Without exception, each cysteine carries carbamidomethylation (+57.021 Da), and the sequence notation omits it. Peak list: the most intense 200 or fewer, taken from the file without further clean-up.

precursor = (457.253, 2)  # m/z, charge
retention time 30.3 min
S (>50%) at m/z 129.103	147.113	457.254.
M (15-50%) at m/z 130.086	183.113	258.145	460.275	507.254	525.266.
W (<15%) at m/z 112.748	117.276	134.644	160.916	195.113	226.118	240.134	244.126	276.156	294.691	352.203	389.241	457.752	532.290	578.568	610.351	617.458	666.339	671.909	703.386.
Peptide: [Gln->pyro-Glu]-QVDKALEK (0.99)
Mods: cyclisation to pyroglutamate on the N-terminus
Matched intensity: 84%
Bond coverage: 6 of 7
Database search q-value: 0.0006
Source protein: Utrophin (UTRN, P46939)
Residues: 2685-2692
Organism: Homo sapiens
Order not shown by the fragments: Q1-V2
Marked peaks:
129.103  y1-H2O+
130.086  y1-NH3+
147.113  y1+
183.113  a2+
258.145  y2-H2O+
276.156  y2+
294.691  y5++
352.203  y6++
389.241  y3+
457.254  prec++
457.752  prec++ isotope
460.275  y4+
507.254  b5-H2O+
525.266  b5+
703.386  y6+

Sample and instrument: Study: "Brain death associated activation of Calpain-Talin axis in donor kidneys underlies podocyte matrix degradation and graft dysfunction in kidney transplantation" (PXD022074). The sample was obtained from Homo sapiens. Sample conditions: run type: fraction series; material: kidney cortex biopsy, pooled; fraction: gel slice 03. Proteins were digested with trypsin. The mass spectrometer was Q Exactive HF.